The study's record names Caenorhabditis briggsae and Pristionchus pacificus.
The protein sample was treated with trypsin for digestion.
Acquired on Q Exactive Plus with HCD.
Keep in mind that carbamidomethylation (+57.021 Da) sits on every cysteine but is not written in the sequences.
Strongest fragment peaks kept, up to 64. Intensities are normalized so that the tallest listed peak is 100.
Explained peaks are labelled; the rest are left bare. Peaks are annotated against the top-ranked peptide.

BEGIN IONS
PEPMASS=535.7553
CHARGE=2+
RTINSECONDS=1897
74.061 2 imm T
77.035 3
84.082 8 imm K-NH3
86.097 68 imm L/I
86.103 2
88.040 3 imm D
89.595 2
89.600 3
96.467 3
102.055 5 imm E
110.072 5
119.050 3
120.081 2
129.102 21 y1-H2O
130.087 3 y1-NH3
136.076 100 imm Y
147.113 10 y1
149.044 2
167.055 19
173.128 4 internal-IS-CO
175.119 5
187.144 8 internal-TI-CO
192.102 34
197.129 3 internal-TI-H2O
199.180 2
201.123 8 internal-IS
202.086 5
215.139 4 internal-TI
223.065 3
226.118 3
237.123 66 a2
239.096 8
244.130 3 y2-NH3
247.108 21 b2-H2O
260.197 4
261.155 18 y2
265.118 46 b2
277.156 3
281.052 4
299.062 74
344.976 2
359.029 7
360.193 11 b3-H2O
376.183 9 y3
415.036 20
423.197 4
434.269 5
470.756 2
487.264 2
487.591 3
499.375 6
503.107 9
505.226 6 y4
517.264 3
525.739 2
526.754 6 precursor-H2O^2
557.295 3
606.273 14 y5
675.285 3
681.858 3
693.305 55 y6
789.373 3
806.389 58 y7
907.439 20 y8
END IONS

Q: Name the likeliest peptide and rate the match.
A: YTISTEDNK - very high, 99%